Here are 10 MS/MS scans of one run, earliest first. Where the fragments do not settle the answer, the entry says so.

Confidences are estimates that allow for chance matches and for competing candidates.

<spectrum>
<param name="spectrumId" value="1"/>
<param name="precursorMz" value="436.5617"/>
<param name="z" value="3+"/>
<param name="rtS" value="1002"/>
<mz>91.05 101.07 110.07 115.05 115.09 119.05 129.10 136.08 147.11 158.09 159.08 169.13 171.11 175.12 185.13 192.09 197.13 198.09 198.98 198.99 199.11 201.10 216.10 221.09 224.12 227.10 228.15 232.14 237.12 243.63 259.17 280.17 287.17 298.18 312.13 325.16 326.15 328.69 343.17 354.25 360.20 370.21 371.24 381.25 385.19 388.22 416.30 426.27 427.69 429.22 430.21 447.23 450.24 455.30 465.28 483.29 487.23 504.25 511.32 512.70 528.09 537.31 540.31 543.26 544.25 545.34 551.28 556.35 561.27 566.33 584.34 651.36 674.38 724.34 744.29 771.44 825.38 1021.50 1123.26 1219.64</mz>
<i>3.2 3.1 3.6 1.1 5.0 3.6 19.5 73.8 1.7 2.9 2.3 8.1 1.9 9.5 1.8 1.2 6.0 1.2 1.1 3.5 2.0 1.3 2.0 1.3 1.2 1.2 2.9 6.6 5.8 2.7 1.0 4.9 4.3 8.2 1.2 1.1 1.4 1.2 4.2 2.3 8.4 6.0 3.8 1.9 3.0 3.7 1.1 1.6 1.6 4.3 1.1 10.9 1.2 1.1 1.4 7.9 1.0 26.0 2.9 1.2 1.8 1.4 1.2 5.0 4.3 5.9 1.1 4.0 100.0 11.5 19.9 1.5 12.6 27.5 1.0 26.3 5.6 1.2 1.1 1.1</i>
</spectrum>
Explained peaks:
| m/z | ion |
|---|---|
| 561.27 | y6 |
| 136.08 | Imm-Y |
| 724.34 | y7 |
| 504.25 | y5 |
| 584.34 | b6 |
| 566.33 | b6-H2O |
| 447.23 | y4 |
| 175.12 | y1 |
| 360.20 | y3 |
| 298.18 | PVT internal |
| 169.13 | PV-CO internal |
| 483.29 | b5 |
| 232.14 | y2 |
| 197.13 | PV internal |
| 825.38 | y8 |
| 543.26 | y6-H2O |
| 280.17 | PVT-H2O internal |
| 429.22 | y4-H2O |
| 287.17 | b3 |
| 544.25 | y6-NH3 |
| 343.17 | y3-NH3 |
| 556.35 | a6 |
| 101.07 | Imm-Q |
| 158.09 | y1-NH3 |
| 243.63 | y5-H2O^2 |
| 159.08 | b2 |
| 216.10 | SQ internal |
| 426.27 | KPVT internal |
| 465.28 | b5-H2O |
| 221.09 | YG internal |
| 1021.50 | y10 |
| 224.12 | y4^2 |
| 198.09 | SQ-H2O internal |
| 115.05 | GG internal |
| 430.21 | y4-NH3 |
| 455.30 | a5 |
| 487.23 | y5-NH3 |
Peptide call: TGKPVTYGGSQGR, 0.99
Modifications: none; Elemental formula: C55H90N18O19; Source protein: Glutamate dehydrogenase (gluD, A0A0B7GUB4); Specificity: one end was not made by the enzyme

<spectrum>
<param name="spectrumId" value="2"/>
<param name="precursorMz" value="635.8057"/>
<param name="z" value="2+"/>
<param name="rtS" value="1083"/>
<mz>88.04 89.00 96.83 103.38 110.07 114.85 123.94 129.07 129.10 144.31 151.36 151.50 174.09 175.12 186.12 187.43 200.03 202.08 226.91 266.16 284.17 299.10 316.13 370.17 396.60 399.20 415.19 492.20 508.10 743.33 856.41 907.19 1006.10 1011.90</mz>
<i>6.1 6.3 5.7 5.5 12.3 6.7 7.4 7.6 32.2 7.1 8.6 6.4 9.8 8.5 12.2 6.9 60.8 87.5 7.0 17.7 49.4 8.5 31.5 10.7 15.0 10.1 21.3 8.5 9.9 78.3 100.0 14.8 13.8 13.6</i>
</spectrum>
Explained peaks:
| m/z | ion |
|---|---|
| 856.41 | y7 |
| 202.08 | b2 |
| 743.33 | y6 |
| 284.17 | y2 |
| 129.10 | y1-H2O |
| 316.13 | b3 |
| 415.19 | b4 |
| 266.16 | y2-H2O |
| 110.07 | Imm-H |
| 399.20 | y3 |
| 174.09 | a2 |
| 299.10 | b3-NH3 |
Peptide call: NSNVINETN[+0.9840]HK, 0.98
Modifications: deamidation on N9; Elemental formula: C51H83N17O21; Source protein: Protein HflC (hflC, A0AAE6M656)

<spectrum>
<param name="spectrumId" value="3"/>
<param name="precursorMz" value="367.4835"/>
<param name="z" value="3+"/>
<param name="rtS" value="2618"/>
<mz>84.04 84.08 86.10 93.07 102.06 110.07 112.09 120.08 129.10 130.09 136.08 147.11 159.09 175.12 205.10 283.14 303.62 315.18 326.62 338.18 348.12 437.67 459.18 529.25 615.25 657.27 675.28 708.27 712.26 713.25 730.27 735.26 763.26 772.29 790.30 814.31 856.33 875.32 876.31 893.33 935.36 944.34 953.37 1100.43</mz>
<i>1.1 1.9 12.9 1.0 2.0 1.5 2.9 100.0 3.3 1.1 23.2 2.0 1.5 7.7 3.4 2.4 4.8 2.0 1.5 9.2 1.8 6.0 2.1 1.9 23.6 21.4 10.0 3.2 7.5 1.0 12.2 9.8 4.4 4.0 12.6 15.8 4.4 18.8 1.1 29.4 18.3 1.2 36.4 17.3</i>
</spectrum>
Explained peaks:
| m/z | ion |
|---|---|
| 120.08 | Imm-F |
| 953.37 | y7 |
| 136.08 | Imm-Y |
| 935.36 | y7-H2O |
| 1100.43 | p |
| 86.10 | Imm-L/I |
| 790.30 | y6 |
| 735.26 | a6 |
| 338.18 | y2 |
| 175.12 | y1 |
| 763.26 | b6 |
| 772.29 | y6-H2O |
| 112.09 | Imm-R-NH3 |
| 283.14 | a2 |
| 102.06 | Imm-E |
| 84.04 | Imm-E-H2O |
Peptide call: FYDGIEYR, carrying a calcium ion in place of two protons (+37.947 Da) at an undetermined site, 0.90
Source protein: Ornithine carbamoyltransferase (argI, A0A0B7GUI7)

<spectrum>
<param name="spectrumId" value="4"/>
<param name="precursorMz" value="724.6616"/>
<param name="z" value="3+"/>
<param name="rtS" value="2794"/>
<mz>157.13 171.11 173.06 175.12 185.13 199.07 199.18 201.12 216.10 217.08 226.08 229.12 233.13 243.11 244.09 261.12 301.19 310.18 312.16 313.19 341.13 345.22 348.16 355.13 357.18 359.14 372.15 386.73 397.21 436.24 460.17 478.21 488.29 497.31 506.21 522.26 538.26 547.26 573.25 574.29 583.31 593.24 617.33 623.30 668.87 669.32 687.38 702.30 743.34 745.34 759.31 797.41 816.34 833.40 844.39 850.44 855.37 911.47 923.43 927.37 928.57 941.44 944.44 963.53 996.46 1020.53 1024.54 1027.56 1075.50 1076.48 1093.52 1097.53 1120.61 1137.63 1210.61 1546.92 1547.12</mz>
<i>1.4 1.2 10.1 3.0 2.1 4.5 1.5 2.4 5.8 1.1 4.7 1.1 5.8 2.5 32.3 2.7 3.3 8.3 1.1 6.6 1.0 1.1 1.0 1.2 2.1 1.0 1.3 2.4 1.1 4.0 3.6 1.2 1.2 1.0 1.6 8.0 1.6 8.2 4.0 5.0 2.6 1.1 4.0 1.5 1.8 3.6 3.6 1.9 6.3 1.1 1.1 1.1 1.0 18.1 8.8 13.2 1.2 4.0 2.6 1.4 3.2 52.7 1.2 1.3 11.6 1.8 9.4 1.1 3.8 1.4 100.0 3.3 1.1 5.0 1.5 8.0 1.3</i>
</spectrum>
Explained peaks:
| m/z | ion |
|---|---|
| 941.44 | y8 |
| 244.09 | b2 |
| 844.39 | y7 |
| 743.34 | y6 |
| 216.10 | a2 |
| 226.08 | b2-H2O |
| 573.25 | b5 |
| 436.24 | y4 |
| 460.17 | b4 |
| 1097.53 | y10 |
| 583.31 | y5 |
| 923.43 | y8-H2O |
| 357.18 | LEN internal |
| 702.30 | b6 |
| 506.21 | PTC[+57.0215]F internal |
| 927.37 | b8-NH3 |
| 372.15 | ENQ internal |
| 593.24 | PTC[+57.0215]FS internal |
| 359.14 | PTC[+57.0215] internal |
| 816.34 | b7 |
| 341.13 | PTC[+57.0215]-H2O internal |
Peptide call: NETDLENQEGVPTC[+57.0215]FSTTK via the M+2 peak, 0.99
Modifications: carbamidomethylation on C14; Elemental formula: C89H140N24O37S; Source protein: Hemin-binding protein B (hbpB, A0A0B7H2C9)

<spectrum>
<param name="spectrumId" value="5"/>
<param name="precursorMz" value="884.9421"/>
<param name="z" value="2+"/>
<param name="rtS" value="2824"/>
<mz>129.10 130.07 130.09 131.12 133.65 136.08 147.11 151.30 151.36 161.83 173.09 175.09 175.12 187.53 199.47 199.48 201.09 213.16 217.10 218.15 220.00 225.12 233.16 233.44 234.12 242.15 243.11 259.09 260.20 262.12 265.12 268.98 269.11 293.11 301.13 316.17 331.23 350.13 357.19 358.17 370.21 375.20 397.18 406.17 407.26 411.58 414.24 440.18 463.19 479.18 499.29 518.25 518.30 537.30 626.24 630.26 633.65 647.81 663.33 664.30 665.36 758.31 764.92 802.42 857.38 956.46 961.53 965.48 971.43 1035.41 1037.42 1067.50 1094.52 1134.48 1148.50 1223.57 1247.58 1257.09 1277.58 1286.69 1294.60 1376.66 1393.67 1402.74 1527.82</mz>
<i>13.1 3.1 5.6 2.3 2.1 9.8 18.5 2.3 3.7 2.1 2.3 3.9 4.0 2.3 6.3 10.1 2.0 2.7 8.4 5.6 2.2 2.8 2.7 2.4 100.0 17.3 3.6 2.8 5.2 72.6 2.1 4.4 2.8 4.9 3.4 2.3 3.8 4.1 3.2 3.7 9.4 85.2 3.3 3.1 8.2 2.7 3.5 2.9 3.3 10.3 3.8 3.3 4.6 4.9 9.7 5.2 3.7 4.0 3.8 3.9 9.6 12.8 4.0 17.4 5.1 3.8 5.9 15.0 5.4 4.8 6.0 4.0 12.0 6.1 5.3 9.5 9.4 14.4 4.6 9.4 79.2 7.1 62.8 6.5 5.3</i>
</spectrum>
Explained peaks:
| m/z | ion |
|---|---|
| 234.12 | a2 |
| 375.20 | b3 |
| 1294.60 | y10 |
| 262.12 | b2 |
| 1393.67 | y11 |
| 147.11 | y1 |
| 802.42 | y6 |
| 965.48 | y7 |
| 129.10 | y1-H2O |
| 1094.52 | y8 |
| 136.08 | Imm-Y |
| 665.36 | y5 |
| 1223.57 | y9 |
| 1376.66 | y11-NH3 |
| 130.09 | y1-NH3 |
| 260.20 | y2 |
| 537.30 | y4 |
| 293.11 | EY internal |
| 1277.58 | y10-NH3 |
| 664.30 | b11-H2O^2 |
| 358.17 | b3-NH3 |
| 243.11 | QN internal |
| 301.13 | YH internal |
| 357.19 | b3-H2O |
| 406.17 | QNY internal |
| 259.09 | EE internal |
| 213.16 | IV internal |
| 173.09 | AE-CO internal |
| 265.12 | EY-CO internal |
| 201.09 | AE internal |
Peptide call: NFIVAEEYHQNYLK via the M+1 peak, 0.99
Modifications: none; Elemental formula: C82H118N20O24; Source protein: Multifunctional fusion protein (msrB, A0AAE6IX50)

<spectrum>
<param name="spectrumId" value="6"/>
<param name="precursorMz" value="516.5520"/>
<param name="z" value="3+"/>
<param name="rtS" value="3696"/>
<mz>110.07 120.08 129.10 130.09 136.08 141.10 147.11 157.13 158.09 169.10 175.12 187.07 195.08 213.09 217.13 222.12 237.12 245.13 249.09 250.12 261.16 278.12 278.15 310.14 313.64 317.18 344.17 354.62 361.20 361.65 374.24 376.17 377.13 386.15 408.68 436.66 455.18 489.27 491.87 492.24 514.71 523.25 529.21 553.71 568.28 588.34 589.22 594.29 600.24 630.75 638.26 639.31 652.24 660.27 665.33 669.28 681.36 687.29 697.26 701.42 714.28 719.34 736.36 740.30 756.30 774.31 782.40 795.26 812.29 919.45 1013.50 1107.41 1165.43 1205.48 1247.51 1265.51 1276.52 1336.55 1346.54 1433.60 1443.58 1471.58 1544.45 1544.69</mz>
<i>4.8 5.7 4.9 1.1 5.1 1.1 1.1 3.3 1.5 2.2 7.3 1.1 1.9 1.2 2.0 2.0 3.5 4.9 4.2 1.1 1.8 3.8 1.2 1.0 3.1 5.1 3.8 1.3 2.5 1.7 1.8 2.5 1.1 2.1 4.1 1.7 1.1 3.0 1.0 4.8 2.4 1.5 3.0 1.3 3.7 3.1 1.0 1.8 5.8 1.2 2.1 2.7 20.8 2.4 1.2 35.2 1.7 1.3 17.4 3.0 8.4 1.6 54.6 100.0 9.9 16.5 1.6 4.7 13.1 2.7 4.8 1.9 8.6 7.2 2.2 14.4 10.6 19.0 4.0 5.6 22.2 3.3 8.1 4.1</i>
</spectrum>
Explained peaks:
| m/z | ion |
|---|---|
| 736.36 | y5 |
| 1336.55 | y10 |
| 1265.51 | y9 |
| 812.29 | b7 |
| 175.12 | y1 |
| 120.08 | Imm-F |
| 1433.60 | y11 |
| 136.08 | Imm-Y |
| 492.24 | y3 |
| 795.26 | b7-NH3 |
| 344.17 | y2-NH3 |
| 639.31 | y4 |
| 376.17 | PFM internal |
| 361.20 | y2 |
| 660.27 | y10-NH3^2 |
| 195.08 | b2-NH3 |
| 436.66 | y6-NH3^2 |
| 719.34 | y5-NH3 |
| 158.09 | y1-NH3 |
Peptide call: NPAVYNDPFMWR plus a calcium ion in place of two protons (+37.947 Da), site not determined, 0.90

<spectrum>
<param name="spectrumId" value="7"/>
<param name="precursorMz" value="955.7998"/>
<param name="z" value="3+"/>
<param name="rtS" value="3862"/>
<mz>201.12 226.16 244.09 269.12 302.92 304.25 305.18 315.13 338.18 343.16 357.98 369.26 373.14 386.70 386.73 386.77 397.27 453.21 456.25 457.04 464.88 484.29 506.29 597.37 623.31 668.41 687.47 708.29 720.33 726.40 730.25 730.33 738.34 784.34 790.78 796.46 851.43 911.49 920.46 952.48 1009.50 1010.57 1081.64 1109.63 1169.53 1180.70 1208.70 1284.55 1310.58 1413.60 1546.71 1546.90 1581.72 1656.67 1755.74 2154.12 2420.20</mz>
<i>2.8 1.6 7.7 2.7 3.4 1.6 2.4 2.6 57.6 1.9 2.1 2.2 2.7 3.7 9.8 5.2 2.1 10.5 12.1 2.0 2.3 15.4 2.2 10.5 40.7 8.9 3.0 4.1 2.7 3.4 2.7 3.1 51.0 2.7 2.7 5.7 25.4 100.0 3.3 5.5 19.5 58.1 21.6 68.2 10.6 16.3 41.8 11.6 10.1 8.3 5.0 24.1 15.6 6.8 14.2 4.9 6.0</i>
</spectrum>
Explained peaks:
| m/z | ion |
|---|---|
| 911.49 | b8 |
| 1109.63 | b10 |
| 1010.57 | b9 |
| 338.18 | y2 |
| 738.34 | y6 |
| 1208.70 | b11 |
| 623.31 | y5 |
| 851.43 | y7 |
| 1081.64 | a10 |
| 1009.50 | y9 |
| 1180.70 | a11 |
| 484.29 | b4 |
| 1755.74 | y15 |
| 456.25 | b8^2 |
| 1284.55 | y11 |
| 1169.53 | y10 |
| 453.21 | y3 |
| 597.37 | b5 |
| 668.41 | b6 |
| 1413.60 | y12 |
| 244.09 | QD internal |
| 1656.67 | y14 |
| 796.46 | b7 |
| 952.48 | y8 |
| 726.40 | b13^2 |
| 720.33 | y6-H2O |
| 373.14 | NEE internal |
| 315.13 | AQD internal |
| 369.26 | b3 |
| 343.16 | QDV internal |
Peptide call: RLVDIAQDVVVNEEDC[+57.0215]GTIN[+0.9840]GIDYR via the M+1 peak, 0.90
Modifications: carbamidomethylation on C16 and deamidation on N20; Elemental formula: C120H194N34O45S; Source protein: DNA-directed RNA polymerase subunit beta' (rpoC, A0AAE6M8H3)

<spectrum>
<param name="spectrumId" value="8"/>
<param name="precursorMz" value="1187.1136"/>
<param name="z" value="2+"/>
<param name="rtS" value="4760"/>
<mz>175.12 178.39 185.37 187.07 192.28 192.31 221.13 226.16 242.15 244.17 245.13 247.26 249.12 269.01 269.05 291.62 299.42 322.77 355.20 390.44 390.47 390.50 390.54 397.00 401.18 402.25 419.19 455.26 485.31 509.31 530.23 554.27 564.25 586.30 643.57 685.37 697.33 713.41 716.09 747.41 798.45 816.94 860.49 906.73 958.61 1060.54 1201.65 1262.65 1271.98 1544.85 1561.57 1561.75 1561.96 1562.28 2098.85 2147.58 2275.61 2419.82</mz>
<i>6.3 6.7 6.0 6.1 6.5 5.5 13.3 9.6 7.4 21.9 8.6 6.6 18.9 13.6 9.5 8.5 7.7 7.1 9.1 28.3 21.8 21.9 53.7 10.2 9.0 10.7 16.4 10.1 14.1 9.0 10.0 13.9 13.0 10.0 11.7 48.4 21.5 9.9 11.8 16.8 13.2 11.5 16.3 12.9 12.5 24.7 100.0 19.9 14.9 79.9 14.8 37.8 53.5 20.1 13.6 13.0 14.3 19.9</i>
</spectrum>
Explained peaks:
| m/z | ion |
|---|---|
| 1201.65 | y12 |
| 1544.85 | y15 |
| 244.17 | y2 |
| 249.12 | b2 |
| 747.41 | y6 |
| 419.19 | b4-H2O |
| 860.49 | y7 |
| 485.31 | y4 |
| 221.13 | a2 |
| 226.16 | y2-H2O |
| 355.20 | y3-NH3 |
Peptide call: TFSTYVEPFVGGGAVIFDIQPK via the M+1 peak, 0.90
Modifications: none; Elemental formula: C113H166N24O32; Source protein: Site-specific DNA-methyltransferase (adenine-specific) (llaDCHIA, A0A0B7GY21)

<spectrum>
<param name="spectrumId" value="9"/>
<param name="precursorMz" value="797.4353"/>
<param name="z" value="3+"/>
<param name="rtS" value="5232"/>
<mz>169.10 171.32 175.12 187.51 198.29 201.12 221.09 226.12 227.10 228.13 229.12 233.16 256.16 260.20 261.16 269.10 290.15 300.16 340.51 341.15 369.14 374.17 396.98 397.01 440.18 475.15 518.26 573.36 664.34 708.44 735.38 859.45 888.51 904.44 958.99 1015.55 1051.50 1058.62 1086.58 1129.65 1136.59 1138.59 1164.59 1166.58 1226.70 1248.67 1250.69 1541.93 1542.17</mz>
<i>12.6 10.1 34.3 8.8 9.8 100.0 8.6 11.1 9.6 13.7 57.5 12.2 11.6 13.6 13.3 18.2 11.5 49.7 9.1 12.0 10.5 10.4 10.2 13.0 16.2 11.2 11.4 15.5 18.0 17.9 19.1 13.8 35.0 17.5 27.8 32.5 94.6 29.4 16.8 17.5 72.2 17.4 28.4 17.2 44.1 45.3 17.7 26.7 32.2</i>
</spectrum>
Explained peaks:
| m/z | ion |
|---|---|
| 201.12 | a2 |
| 1051.50 | b10 |
| 1136.59 | a11 |
| 229.12 | b2 |
| 300.16 | b3 |
| 1226.70 | y12 |
| 888.51 | y8 |
| 1164.59 | b11 |
| 904.44 | b9 |
| 1129.65 | y11 |
| 573.36 | y5 |
| 859.45 | y16-NH3^2 |
| 260.20 | y2 |
| 261.16 | FI internal |
| 169.10 | PA internal |
| 233.16 | FI-CO internal |
| 226.12 | PAG internal |
Peptide call: DIAVSLGPEFIPAGLSIDEALIK with a sodium ion in place of a proton (+21.982 Da) (unlocalised), 0.40; alternatively other, 0.60

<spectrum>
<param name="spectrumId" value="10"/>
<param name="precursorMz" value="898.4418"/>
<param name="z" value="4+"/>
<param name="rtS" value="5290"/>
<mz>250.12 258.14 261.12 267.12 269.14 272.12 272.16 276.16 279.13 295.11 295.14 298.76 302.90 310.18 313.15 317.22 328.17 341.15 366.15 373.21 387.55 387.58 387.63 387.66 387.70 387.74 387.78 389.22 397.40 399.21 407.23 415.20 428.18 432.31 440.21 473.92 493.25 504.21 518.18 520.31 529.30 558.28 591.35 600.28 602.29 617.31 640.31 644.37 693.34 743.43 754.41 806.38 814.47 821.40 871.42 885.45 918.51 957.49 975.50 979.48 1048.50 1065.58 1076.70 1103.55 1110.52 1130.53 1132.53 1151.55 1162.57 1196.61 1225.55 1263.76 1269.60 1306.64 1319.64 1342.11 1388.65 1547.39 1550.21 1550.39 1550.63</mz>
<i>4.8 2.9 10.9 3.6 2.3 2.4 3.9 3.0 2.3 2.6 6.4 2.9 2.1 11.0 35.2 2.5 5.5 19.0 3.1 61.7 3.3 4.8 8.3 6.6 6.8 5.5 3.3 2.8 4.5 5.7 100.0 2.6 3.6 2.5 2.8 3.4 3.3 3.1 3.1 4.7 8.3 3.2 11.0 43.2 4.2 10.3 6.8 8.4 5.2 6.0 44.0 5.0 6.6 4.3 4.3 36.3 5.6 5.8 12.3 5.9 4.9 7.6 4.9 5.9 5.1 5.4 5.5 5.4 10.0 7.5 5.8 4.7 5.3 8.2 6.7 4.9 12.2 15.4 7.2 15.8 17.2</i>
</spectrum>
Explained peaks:
| m/z | ion |
|---|---|
| 407.23 | y3 |
| 754.41 | y6 |
| 885.45 | y7 |
| 313.15 | PNT internal |
| 341.15 | PEN internal |
| 1388.65 | y11 |
| 591.35 | y5 |
| 310.18 | y2 |
| 1162.57 | y9 |
| 640.31 | PNTPMV internal |
| 295.14 | PNT-H2O internal |
| 979.48 | y25^3 |
| 399.21 | PMVA internal |
| 328.17 | PMV internal |
| 520.31 | y4 |
| 428.18 | SPEN internal |
| 366.15 | MYA internal |
| 504.21 | PENY internal |
| 389.22 | y3-H2O |
Peptide call: LMPNTPMVAVFDTAFHQTLSPENYMYAIPYK via the M+1 peak, 0.85; alternatively other, 0.15
Modifications: none; Elemental formula: C166H245N37O46S3; Source protein: Acetate kinase (ackA, A0A0B7H073)

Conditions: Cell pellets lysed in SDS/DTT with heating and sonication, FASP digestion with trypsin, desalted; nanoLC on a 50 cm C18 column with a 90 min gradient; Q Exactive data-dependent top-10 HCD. Cleavage enzyme: trypsin. The instrument used was Q Exactive.